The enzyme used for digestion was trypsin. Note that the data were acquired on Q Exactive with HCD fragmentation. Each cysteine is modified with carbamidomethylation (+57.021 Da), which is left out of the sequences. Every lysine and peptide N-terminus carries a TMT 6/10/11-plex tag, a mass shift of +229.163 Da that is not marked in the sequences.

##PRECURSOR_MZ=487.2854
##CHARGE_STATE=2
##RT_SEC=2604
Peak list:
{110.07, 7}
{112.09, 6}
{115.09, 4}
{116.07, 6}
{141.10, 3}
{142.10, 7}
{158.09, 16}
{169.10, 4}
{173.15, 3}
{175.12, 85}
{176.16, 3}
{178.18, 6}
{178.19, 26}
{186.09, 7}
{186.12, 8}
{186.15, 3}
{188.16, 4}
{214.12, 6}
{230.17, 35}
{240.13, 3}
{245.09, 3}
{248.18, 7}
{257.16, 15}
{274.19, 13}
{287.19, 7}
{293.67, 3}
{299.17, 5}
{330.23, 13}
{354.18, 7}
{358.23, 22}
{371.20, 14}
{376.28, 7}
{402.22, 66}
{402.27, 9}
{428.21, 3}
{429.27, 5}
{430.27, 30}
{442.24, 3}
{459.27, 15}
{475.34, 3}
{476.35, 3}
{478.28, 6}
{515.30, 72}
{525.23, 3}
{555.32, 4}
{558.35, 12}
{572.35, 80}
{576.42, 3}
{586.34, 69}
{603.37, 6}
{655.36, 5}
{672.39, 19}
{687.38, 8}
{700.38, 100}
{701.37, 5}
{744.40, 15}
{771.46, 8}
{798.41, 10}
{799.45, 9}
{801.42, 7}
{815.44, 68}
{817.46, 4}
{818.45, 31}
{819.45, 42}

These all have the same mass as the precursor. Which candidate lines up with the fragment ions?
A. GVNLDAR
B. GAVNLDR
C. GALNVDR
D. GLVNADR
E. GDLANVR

Candidate E. Matched b and y fragment ions: 4 for A, 5 for B, 5 for C, 4 for D and 10 for E.

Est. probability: 0.99
Fragment annotation: b5 700.38; y1 175.12; y5 572.35; b3 515.30; b4 586.34; b2 402.22; intact tag 230.17; a5 672.39; y1-17 158.09; y2-17 257.16; y3-17 371.20; y2 274.19; a4 558.35; b6 799.45; int. NV-28 186.12; a6 771.46; y6 687.38; b1 287.19; int. AN 186.09; int. NV 214.12; imm. R-17 112.09; precursor-18^2 478.28; int. LAN 299.17; y5-17 555.32; y4-17 442.24